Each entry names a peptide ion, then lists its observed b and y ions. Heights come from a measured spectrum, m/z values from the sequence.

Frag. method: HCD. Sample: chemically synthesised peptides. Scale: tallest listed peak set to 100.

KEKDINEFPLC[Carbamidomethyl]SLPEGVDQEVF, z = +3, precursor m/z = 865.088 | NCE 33
```
166.086	100.0 "y1"
258.145	3.0 "b2"
265.155	21.0 "y2"
386.240	3.0 "b3"
429.222	2.0 "b7^2+"
501.267	2.0 "b4"
502.756	6.0 "b8^2+"
551.282	6.0 "b9^2+"
607.824	4.0 "b10^2+"
614.351	5.0 "b5"
687.840	4.0 "b11^2+"
731.356	6.0 "b12^2+"
787.898	10.0 "b13^2+"
836.424	2.0 "b14^2+"
857.436	9.0 "b7"
900.945	3.0 "b15^2+"
929.456	7.0 "b16^2+"
978.990	5.0 "b17^2+"
1004.505	19.0 "b8"
1019.468	7.0 "y9"
1036.504	6.0 "b18^2+"
1100.533	4.0 "b19^2+"
1101.557	3.0 "b9"
1165.054	2.0 "b20^2+"
1214.642	3.0 "b10"
```

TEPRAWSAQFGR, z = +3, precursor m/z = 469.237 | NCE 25
```
231.098	12.0 "b2"
379.209	4.0 "y3"
507.267	4.0 "y4"
578.305	2.0 "y5"
588.307	100.0 "y10^2+"
652.828	2.0 "y11^2+"
665.337	2.0 "y6"
```

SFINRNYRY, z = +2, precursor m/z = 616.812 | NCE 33
```
182.081	17.5 "y1"
235.108	100.0 "b2"
338.182	12.5 "y2"
348.192	11.2 "b3"
386.198	5.0 "y5^2+"
443.220	6.2 "y6^2+"
448.225	2.5 "b7^2+"
462.235	3.8 "b4"
499.762	12.5 "y7^2+"
501.246	16.2 "y3"
526.275	76.3 "b8^2+"
573.296	8.8 "y8^2+"
615.289	40.0 "y4"
618.336	15.0 "b5"
732.379	18.8 "b6"
885.433	3.8 "y6"
895.442	21.3 "b7"
```

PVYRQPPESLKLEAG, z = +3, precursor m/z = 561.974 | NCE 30
```
147.076	12.7 "y2"
197.128	33.8 "b2"
258.650	5.6 "b4^2+"
276.119	4.2 "y3"
322.679	43.7 "b5^2+"
360.192	1.4 "b3"
371.206	28.2 "b6^2+"
389.203	2.8 "y4"
419.732	5.6 "b7^2+"
472.258	2.8 "y9^2+"
484.253	14.1 "b8^2+"
516.293	11.3 "b4"
517.298	15.5 "y5"
520.785	33.8 "y10^2+"
527.769	9.9 "b9^2+"
584.311	8.5 "b10^2+"
584.814	5.6 "y11^2+"
630.382	7.0 "y6"
644.352	52.1 "b5"
648.359	7.0 "b11^2+"
662.865	11.3 "y12^2+"
704.901	9.9 "b12^2+"
717.414	16.9 "y7"
741.404	4.2 "b6"
744.396	100.0 "y13^2+"
769.422	11.3 "b13^2+"
793.930	43.7 "y14^2+"
804.941	4.2 "b14^2+"
846.457	8.5 "y8"
943.509	15.5 "y9"
967.500	2.8 "b8"
1040.562	4.2 "y10"
1054.532	2.8 "b9"
1167.616	8.5 "b10"
1168.621	7.0 "y11"
```

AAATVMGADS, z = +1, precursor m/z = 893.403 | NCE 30
```
143.081	17.5 "b2"
214.119	27.5 "b3"
221.077	22.5 "y2"
292.114	7.5 "y3"
315.166	100.0 "b4"
349.135	20.0 "y4"
414.235	92.5 "b5"
480.176	97.5 "y5"
545.275	17.5 "b6"
579.244	20.0 "y6"
602.297	22.5 "b7"
673.334	10.0 "b8"
```

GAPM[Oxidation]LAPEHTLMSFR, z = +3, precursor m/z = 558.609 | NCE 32
```
129.066	7.5 "b2"
175.119	8.8 "y1"
226.119	2.5 "b3"
322.187	2.5 "y2"
373.154	2.5 "b4"
409.219	15.0 "y3"
446.229	30.0 "y7^2+"
486.238	2.5 "b5"
510.750	3.8 "y8^2+"
511.242	3.8 "b10^2+"
540.260	41.3 "y4"
557.275	2.5 "b6"
559.277	100.0 "y9^2+"
594.795	33.8 "y10^2+"
651.337	23.7 "y11^2+"
653.344	45.0 "y5"
724.855	18.8 "y12^2+"
754.392	51.3 "y6"
773.381	10.0 "y13^2+"
891.451	10.0 "y7"
1020.493	5.0 "y8"
1021.477	1.3 "b10"
1117.546	22.5 "y9"
1188.583	3.8 "y10"
1301.667	2.5 "y11"
```

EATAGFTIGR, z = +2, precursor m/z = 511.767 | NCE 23
```
175.119	3.0 "y1"
201.087	16.0 "b2"
232.140	24.0 "y2"
297.174	1.0 "y5^2+"
302.135	12.0 "b3"
345.224	17.0 "y3"
361.203	5.0 "y7^2+"
373.172	6.0 "b4"
411.727	27.0 "y8^2+"
430.193	3.0 "b5"
446.272	64.0 "y4"
577.262	2.0 "b6"
593.341	31.0 "y5"
650.362	100.0 "y6"
721.399	31.0 "y7"
822.447	26.0 "y8"
893.484	1.0 "y9"
```

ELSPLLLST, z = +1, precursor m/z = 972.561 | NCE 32
```
207.098	12.0 "y2"
243.134	18.0 "b2"
320.182	2.0 "y3"
330.166	21.0 "b3"
427.219	19.0 "b4"
433.266	5.0 "y4"
540.303	83.0 "b5"
546.350	1.0 "y5"
643.403	54.0 "y6"
653.387	100.0 "b6"
730.435	9.0 "y7"
766.471	27.0 "b7"
853.503	5.0 "b8"
```

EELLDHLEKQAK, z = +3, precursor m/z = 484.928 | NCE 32
```
147.113	10.0 "y1"
218.150	11.0 "y2"
259.092	10.0 "b2"
346.208	6.0 "y3"
358.719	4.0 "y6^2+"
427.248	63.0 "y7^2+"
474.303	12.0 "y4"
484.762	84.0 "y8^2+"
485.261	42.0 "b4"
541.304	100.0 "y9^2+"
597.846	65.0 "y10^2+"
603.346	23.0 "y5"
662.367	5.0 "y11^2+"
716.430	28.0 "y6"
853.489	7.0 "y7"
968.516	8.0 "y8"
```

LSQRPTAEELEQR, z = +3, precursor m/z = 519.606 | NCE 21
```
175.119	14.7 "y1"
201.123	11.8 "b2"
243.145	5.9 "b4^2+"
273.156	10.3 "y4^2+"
291.672	10.3 "b5^2+"
303.178	29.4 "y2"
337.677	7.4 "y5^2+"
342.195	85.3 "b6^2+"
377.714	14.7 "b7^2+"
402.198	14.7 "y6^2+"
432.220	79.4 "y3"
437.717	17.7 "y7^2+"
442.235	41.2 "b8^2+"
485.283	100.0 "b4"
506.757	52.9 "b9^2+"
536.767	44.1 "y9^2+"
545.304	75.0 "y4"
563.299	14.7 "b10^2+"
627.820	7.4 "b11^2+"
674.347	73.5 "y5"
678.847	41.2 "y11^2+"
683.383	38.2 "b6"
754.421	44.1 "b7"
803.389	83.8 "y6"
874.427	86.8 "y7"
883.463	25.0 "b8"
975.474	8.8 "y8"
1012.506	26.5 "b9"
1072.527	4.4 "y9"
1125.590	1.5 "b10"
```

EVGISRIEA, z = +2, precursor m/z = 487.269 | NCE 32
```
229.118	8.0 "b2"
286.140	4.0 "b3"
332.182	1.0 "y3"
344.703	1.0 "y6^2+"
488.283	6.0 "y4"
575.315	84.0 "y5"
642.357	2.0 "b6"
688.399	9.0 "y6"
745.420	100.0 "y7"
844.489	2.0 "y8"
```

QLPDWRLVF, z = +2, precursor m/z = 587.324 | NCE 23
```
166.086	10.0 "y1"
242.150	36.0 "b2"
265.155	2.0 "y2"
466.753	53.0 "y7^2+"
504.785	9.0 "b8^2+"
523.295	2.0 "y8^2+"
534.340	3.0 "y4"
720.419	8.0 "y5"
835.446	3.0 "y6"
932.499	100.0 "y7"
1008.562	2.0 "b8"
```